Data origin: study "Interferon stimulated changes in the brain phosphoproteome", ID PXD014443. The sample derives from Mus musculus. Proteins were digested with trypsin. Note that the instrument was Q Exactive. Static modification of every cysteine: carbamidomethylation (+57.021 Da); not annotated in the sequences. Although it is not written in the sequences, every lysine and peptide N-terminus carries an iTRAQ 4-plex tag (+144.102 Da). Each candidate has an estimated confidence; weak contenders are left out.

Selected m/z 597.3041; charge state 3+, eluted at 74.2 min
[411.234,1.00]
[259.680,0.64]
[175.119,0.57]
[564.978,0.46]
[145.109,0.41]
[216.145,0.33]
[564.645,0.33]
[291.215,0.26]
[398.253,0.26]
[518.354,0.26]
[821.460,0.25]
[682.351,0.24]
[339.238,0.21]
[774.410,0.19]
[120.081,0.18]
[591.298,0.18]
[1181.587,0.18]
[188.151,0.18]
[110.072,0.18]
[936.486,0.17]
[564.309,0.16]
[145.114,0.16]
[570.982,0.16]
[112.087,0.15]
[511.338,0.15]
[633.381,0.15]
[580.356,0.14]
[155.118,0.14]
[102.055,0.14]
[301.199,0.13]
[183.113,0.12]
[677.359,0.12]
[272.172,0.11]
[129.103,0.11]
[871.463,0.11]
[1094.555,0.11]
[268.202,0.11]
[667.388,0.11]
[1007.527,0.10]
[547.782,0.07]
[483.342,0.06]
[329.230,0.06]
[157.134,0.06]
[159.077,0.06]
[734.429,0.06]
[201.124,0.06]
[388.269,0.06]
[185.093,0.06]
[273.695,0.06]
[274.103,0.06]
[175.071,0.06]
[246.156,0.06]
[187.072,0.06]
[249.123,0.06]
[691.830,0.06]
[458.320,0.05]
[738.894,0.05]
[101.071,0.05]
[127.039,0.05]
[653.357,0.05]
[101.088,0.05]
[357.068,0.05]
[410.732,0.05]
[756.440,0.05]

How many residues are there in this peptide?
Residues: 14.

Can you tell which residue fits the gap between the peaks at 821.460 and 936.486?
They sit 115.026 apart, and that matches aspartate (D) (residue mass 115.027).

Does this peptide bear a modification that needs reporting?
Yes. On the peptide: phosphorylation on S3.

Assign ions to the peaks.
y1 +R 175.119 | y3 +AK 518.354 | y3²⁺ 259.680 | y4 +D 633.381 | y5 +T 734.429 | y6 +S 821.460 | y6²⁺ 411.234 | y7 +D 936.486 | y8 +A 1007.527 | y9 +S 1094.555 | y9²⁺ 547.782 | y10 +S 1181.587 | y10²⁺ 591.298 | b1 +A 216.145 | b2 +L 329.230 | y12-H3PO4²⁺ 682.351 | y13-H3PO4²⁺ 738.894 | b3-H3PO4 398.253 | b4-H3PO4 511.338 | b7-H3PO4 756.440 | b8-H3PO4 871.463 | a1 188.151 | parent-H3PO4³⁺ 564.645 | int. SA 159.077 | int. SS 175.071 | int. LS-H2O 183.113 | int. AD 187.072 | int. LS 201.124 | int. SAD 274.103 | imm R-NH3 112.087 | intact tag 145.109 | parent-H3PO4³⁺+i 564.978

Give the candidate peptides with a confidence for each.
ALS[Phospho]LSSADSTDAKR (99%)

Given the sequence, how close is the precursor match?
Taking 597.3027 as the calculated m/z, the error equals +2.4 ppm.

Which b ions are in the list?
b1 and b2.

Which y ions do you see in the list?
y1, y3, y4, y5, y6, y7, y8, y9 and y10.

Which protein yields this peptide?
Protein PRRC2B (Prrc2b, Q7TPM1), residues 413 to 426.